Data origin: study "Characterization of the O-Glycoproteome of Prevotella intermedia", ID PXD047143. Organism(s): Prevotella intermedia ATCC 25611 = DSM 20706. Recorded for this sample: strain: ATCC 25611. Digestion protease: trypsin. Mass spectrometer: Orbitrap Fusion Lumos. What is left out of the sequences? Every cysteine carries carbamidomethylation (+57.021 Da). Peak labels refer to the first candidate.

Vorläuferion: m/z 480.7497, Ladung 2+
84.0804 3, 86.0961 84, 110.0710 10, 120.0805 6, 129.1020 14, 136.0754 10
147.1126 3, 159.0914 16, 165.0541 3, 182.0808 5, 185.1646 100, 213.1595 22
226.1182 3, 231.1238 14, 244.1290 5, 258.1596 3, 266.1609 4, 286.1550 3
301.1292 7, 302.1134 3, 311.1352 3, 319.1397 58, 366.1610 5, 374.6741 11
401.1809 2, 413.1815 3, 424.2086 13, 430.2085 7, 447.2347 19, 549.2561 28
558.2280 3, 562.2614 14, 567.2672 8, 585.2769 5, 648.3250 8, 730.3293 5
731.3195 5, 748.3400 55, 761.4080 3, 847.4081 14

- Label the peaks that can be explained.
  182.0808 (y1), 319.1397 (y2), 447.2347 (y3), 562.2614 (y4), 748.3400 (y5), 374.6741 (y5^2), 847.4081 (y6), 424.2086 (y6^2), 213.1595 (b2), 301.1292 (y2-H2O), 430.2085 (y3-NH3), 730.3293 (y5-H2O), 731.3195 (y5-NH3), 366.1610 (y5-NH3^2), 761.4080 (b6-H2O), 185.1646 (a2), 244.1290 (internal-DK), 258.1596 (internal-VW-CO), 266.1609 (internal-KH), 286.1550 (internal-VW), 302.1134 (internal-WD), 401.1809 (internal-VWD), 567.2672 (internal-WDKH), 84.0804 (imm. K-NH3), 86.0961 (imm. L/I), 110.0710 (imm. H), 136.0754 (imm. Y), 159.0914 (imm. W)

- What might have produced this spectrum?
  IVWDKHY (prob. 0.99)